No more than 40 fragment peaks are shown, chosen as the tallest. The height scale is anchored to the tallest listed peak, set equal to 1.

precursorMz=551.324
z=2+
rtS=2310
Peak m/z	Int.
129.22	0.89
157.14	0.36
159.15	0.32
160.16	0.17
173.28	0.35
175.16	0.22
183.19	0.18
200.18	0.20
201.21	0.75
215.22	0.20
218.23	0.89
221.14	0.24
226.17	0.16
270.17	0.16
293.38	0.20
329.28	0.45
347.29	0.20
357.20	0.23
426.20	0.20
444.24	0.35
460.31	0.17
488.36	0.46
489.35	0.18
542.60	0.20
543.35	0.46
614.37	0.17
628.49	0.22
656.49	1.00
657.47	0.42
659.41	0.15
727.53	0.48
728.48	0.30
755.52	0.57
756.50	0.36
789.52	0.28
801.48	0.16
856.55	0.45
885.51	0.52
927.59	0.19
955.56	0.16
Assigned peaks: 218.23 = y2; 614.37 = y6; 727.53 = y7; 488.36 = b4; 293.38 = b5^2; 656.49 = b6; 755.52 = b7; 955.56 = b9; 200.18 = y2-18; 201.21 = y2-17; 357.20 = b3-18; 129.22 = a1; 460.31 = a4; 628.49 = a6; 347.29 = y3 or a3; 927.59 = y9-18 or a9; 542.60 = parent-18^2; 489.35 = b4 isotope; 657.47 = b6 isotope; 756.50 = b7 isotope
First choice: RFAIPAVEAK, 0.99
Intensity explained: 58%; Cleavages seen: 7 of 9

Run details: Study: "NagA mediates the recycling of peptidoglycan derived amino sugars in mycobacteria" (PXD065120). Sample species: Mycolicibacterium smegmatis. Conditions of this sample: material: whole cells; medium: Middlebrook 7H9; time: mid-exponential phase (OD600 0.8); genotype: wild type. Protein cleavage by trypsin. MS instrument: Orbitrap Fusion. The fragment scans are low resolution (about ±0.5 m/z).